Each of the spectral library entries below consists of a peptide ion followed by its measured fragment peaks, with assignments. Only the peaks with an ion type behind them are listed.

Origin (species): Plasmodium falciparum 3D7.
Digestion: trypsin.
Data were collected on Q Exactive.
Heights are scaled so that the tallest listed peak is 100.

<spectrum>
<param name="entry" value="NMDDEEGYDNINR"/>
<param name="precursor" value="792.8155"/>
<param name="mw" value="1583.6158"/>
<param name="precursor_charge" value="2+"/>
<mz>136.075 158.092 175.119 200.139 217.082 218.096 228.134 229.064 245.076 246.090 272.135 289.162 342.093 344.091 360.103 361.117 402.246 476.144 499.262 516.289 605.187 631.314 777.356 834.375 851.399 962.430 980.442 1091.466 1109.486 1207.495 1224.513 1321.535 1339.537</mz>
<RelativeIntensity>33 3 34 13 6 67 11 27 10 42 14 31 6 12 5 15 13 7 9 77 3 35 3 6 100 13 47 9 23 7 29 8 56</RelativeIntensity>
<label>"imm Y" "y1-NH3" "y1" "int(NI-CO)" "int(DE-CO)" "a2" "int(NI)" "b2-NH3" "int(DE)" "b2" "y2-NH3" "y2" "int(DDE-H2O)" "b3-NH3" "int(DDE)" "b3" "y3" "b4" "y4-NH3" "y4" "b5" "y5" "y6-NH3" "y7-NH3" "y7" "y8-H2O" "y8" "y9-H2O" "y9" "y10-NH3" "y10" "y11-H2O" "y11"</label>
</spectrum>
Match probability: 0.99

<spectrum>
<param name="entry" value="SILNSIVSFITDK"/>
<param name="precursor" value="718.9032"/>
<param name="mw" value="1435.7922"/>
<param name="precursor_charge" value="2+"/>
<mz>120.081 129.102 130.086 147.113 173.129 183.113 187.144 197.129 200.139 201.123 202.082 207.113 213.160 215.139 228.134 233.165 235.108 261.160 262.140 296.197 297.156 314.208 315.167 334.176 348.192 363.187 414.235 428.252 447.261 476.271 497.273 515.282 623.340 710.372 809.440 922.523 1009.557 1105.587 1123.601 1236.678</mz>
<RelativeIntensity>22 14 6 12 100 11 2 2 8 55 5 4 2 4 17 5 6 4 8 3 10 7 11 3 3 22 3 2 3 9 2 3 9 21 28 8 15 3 15 9</RelativeIntensity>
<label>"imm F" "y1-H2O" "y1-NH3" "y1" "a2" "b2-H2O" "int(IT-CO)" "int(IT-H2O)" "int(LN-CO)" "b2" "int(NS)" "int(SF-CO)" "int(IV)" "int(IT)" "int(LN)" "int(FI-CO)" "int(SF)" "int(FI)" "y2" "b3-H2O" "int(LNS-H2O)" "b3" "int(LNS)" "int(VSF)" "int(SFI)" "y3" "int(NSIV)" "b4" "int(IVSF)" "y4" "b5-H2O" "b5" "y5" "y6" "y7" "y8" "y9" "y10-H2O" "y10" "y11"</label>
</spectrum>
Match probability: 0.99

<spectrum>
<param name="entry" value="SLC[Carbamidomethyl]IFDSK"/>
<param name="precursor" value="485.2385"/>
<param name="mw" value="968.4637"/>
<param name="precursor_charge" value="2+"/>
<mz>84.081 86.097 88.040 101.108 120.081 129.102 130.086 133.043 147.113 173.128 183.113 201.123 234.145 246.127 263.102 274.122 349.171 361.154 421.190 478.231 496.240 536.217 609.324 769.355</mz>
<RelativeIntensity>28 93 3 2 33 30 9 32 14 100 3 13 31 26 3 16 10 4 2 2 16 3 7 10</RelativeIntensity>
<label>"imm K-NH3" "imm L/I" "imm D" "imm K" "imm F" "y1-H2O" "y1-NH3" "imm C(cam)" "y1" "a2" "b2-H2O" "b2" "y2" "int(LC[Carbamidomethyl]-CO)" "int(FD)" "int(LC[Carbamidomethyl])" "y3" "b3" "int(C[Carbamidomethyl]IF)" "y4-H2O" "y4" "int(C[Carbamidomethyl]IFD)" "y5" "y6"</label>
</spectrum>
Match probability: 0.99

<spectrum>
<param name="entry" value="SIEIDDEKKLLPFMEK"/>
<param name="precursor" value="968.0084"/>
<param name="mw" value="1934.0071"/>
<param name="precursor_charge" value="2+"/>
<mz>147.113 173.128 183.149 201.123 211.144 215.139 217.133 225.123 243.134 245.128 258.145 261.090 276.155 330.166 360.104 376.169 407.196 473.187 483.365 505.211 554.265 651.317 764.400 877.485 1005.580 1058.536 1133.672 1153.611 1171.621 1262.718 1284.705 1377.747 1492.773 1605.850 1716.886 1734.899</mz>
<RelativeIntensity>22 96 7 58 6 15 16 7 9 24 28 6 19 61 6 12 28 11 9 16 10 100 24 16 19 11 12 10 16 12 25 11 21 10 7 18</RelativeIntensity>
<label>"y1" "a2" "int(LP-CO)" "b2" "int(LP)" "int(IE-CO)" "int(PF-CO)" "int(IE-H2O)" "int(IE)" "int(PF)" "y2-H2O" "int(ME)" "y2" "b3" "int(DDE)" "int(PFM)" "y3" "int(EIDD)" "int(KKLL)" "int(PFME)" "y4" "y5" "y6" "y7" "y8" "b9" "y9" "b10-H2O" "b10" "y10" "b11" "y11" "y12" "y13" "y14-H2O" "y14"</label>
</spectrum>
Match probability: 0.99